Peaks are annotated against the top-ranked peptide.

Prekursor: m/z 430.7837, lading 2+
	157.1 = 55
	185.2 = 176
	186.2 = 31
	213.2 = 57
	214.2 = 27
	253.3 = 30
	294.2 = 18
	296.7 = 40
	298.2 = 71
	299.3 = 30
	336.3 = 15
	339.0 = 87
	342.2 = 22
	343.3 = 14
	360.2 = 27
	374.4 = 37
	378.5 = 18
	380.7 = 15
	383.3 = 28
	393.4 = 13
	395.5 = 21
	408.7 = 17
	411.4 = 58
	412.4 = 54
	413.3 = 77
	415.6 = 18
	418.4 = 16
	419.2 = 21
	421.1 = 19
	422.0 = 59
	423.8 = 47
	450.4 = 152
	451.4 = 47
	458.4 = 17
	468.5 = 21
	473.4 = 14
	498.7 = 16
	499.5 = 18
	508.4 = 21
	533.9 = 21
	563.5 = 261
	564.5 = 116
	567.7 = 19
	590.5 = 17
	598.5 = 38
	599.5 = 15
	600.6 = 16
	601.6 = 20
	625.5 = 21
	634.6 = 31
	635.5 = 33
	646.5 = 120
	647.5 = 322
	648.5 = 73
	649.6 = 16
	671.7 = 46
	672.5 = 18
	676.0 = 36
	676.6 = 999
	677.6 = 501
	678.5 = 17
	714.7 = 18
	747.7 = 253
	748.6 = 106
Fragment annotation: y4 = 450.4 | y5 +I = 563.5 | y6 +I = 676.6 | y6^2 = 339.0 | y7 +A = 747.7 | y7^2 = 374.4 | b2 +IA = 185.2 | b4 +II = 411.4 | b5 +G = 468.5 | y4 iso1 = 451.4 | y5 iso1 = 564.5 | y6 iso1 = 677.6 | y7 iso1 = 748.6
Assignment: IAIIGVFK
Confidence: 99%
Elemental formula: C43H73N9O9
Theoretical neutral mass: 859.5531 Da
Precursor error: -0.3 ppm
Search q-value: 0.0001
From protein: Protein disulfide-isomerase (SELMODRAFT_142613, D8R0G0)
Residues: 157-164
Residues the ladder does not order: V6-K8

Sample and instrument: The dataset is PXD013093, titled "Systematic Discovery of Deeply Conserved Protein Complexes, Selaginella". The biological material was derived from Selaginella moellendorffii. Recorded for this sample: run type: fraction series; material: green tissue; extract: native protein extract, size exclusion chromatography; fraction: SEC fraction 20. Digestion was done with trypsin. The instrument used was Orbitrap Fusion Lumos. The fragment scans are low resolution (about ±0.5 m/z).